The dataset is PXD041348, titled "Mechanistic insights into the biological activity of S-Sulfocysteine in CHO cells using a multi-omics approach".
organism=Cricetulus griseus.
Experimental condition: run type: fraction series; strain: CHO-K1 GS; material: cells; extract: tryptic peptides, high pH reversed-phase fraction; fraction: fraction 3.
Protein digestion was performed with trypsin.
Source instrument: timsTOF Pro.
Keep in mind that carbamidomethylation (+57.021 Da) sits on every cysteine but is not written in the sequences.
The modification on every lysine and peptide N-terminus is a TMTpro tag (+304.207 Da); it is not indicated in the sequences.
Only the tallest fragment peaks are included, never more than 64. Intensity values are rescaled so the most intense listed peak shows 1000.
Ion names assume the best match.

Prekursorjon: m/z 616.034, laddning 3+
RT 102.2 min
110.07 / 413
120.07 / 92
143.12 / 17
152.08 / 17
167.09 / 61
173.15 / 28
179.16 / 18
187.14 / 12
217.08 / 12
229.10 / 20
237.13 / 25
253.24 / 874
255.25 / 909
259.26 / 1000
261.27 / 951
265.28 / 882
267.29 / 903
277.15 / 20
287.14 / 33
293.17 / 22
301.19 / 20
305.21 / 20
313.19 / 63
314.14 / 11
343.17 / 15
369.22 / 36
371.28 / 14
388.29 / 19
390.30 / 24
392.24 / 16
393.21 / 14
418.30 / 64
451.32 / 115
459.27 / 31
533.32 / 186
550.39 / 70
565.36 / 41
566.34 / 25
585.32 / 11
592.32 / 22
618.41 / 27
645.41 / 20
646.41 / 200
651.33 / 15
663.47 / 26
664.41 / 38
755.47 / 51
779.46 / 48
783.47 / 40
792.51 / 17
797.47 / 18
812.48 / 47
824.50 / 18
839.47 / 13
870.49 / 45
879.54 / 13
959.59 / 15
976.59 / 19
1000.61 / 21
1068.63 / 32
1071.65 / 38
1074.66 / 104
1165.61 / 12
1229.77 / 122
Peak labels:
| m/z | ion |
|---|---|
| 110.07 | H immonium |
| 305.21 | tag ion |
| 390.30 | a1 |
| 392.24 | b4^2+ |
| 418.30 | b1 |
| 451.32 | y1 |
| 533.32 | b2 |
| 550.39 | y2 |
| 592.32 | b8^2+ |
| 618.41 | a3 |
| 646.41 | b3 |
| 663.47 | y3 |
| 755.47 | a4 |
| 783.47 | b4 |
| 792.51 | y4 |
| 870.49 | b5 |
| 879.54 | y5 |
| 976.59 | y6 |
| 1165.61 | b8-H2O |
Putative peptide: IDLHSPSEIVK (near certain)
Modified residues: only the fixed ones; Formula: C71[13C]14H142N16[15N]4O24; Explained intensity: 17%; Cleavages seen: 10 of 10; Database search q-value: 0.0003; Observed mass: 1845.080 Da; Cleavage: one end was not made by the enzyme